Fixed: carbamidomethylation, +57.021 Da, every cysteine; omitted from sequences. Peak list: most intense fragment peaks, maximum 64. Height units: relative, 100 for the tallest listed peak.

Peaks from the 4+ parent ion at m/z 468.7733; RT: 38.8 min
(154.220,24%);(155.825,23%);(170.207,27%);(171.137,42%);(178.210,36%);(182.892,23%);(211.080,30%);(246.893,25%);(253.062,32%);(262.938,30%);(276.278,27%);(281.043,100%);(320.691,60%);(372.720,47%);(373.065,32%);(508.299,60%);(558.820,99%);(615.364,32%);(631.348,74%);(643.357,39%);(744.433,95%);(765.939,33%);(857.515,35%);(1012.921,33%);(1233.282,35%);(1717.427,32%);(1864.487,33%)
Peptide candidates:
- KLAGWSITGTIIDKNVR 90%
Formula: C84H142N24O24
Monoisotopic mass: 1871.0629 Da
Matched intensity: 42%
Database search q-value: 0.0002
Protein: FtsK domain-containing protein (MSMEI_0062, I7G2E5)
Location: 391-407
Organism: Mycolicibacterium smegmatis
Observed mass: 1871.064 Da
Residues whose order the peaks leave open: K1-S6, G9-T10, D13-R17
Labelled peaks: y(10)^2 558.82, y(6) 744.43, y(5) 631.35, y(9)^2 508.30, y(6)^2 372.72, b(6) 643.36, y(7) 857.52, y(11)^2 615.36

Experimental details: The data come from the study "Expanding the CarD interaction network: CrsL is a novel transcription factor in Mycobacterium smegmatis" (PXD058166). Sample source (organism): Mycolicibacterium smegmatis. Experimental condition: material: cells; genotype: wild type (untagged); time: stationary phase (24 h); medium: Middlebrook 7H9 with 0.2% glycerol and 0.05% Tween 80; extract: anti-FLAG immunoprecipitation eluate. The sample was digested using trypsin. Instrument used: Orbitrap Fusion Lumos. Fragmentation used: HCD.